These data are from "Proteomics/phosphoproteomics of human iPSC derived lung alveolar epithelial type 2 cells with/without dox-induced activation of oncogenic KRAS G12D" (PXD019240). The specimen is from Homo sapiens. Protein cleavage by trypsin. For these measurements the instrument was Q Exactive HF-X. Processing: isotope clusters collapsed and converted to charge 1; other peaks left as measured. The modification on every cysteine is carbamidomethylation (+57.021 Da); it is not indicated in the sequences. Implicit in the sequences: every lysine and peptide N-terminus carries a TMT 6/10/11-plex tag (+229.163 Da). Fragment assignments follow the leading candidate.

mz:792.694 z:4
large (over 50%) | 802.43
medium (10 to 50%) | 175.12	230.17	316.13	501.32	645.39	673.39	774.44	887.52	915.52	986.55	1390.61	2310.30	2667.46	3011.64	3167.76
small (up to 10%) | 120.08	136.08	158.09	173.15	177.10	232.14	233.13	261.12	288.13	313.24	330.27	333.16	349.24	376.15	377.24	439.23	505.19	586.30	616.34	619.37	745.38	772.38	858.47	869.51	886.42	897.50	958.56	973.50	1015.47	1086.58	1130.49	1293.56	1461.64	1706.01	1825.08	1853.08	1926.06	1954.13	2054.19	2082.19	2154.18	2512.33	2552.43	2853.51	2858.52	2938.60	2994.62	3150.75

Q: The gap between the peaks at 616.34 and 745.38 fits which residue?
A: They sit 129.04 apart, and that matches glutamate (E) (residue mass 129.04).

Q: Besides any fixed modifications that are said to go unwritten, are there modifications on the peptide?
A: Negative.

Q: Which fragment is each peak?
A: 175.12: y1 +R, 501.32: y4 +VQV, 616.34: y5 +D, 745.38: y6 +E, 858.47: y7 +L, 973.50: y8 +D, 1086.58: y9 +L, 377.24: b1 +F, 619.37: b3 +IE, 1706.01: b8, 1853.08: b9 +F, 1954.13: b10 +T, 2082.19: b11 +Q, 2310.30: b13 +LD, 2552.43: b15 +LE, 2667.46: b16 +D, 158.09: y1-NH3, 349.24: a1, 1825.08: a9, 2054.19: a11, 3167.76: precursor, 120.08: imm. F, 230.17: cleaved tag

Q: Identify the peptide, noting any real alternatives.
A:
* FIEENKEKFTQLDLEDVQVR (prob. 99%)

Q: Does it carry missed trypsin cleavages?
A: n = 2; after K6 and K8.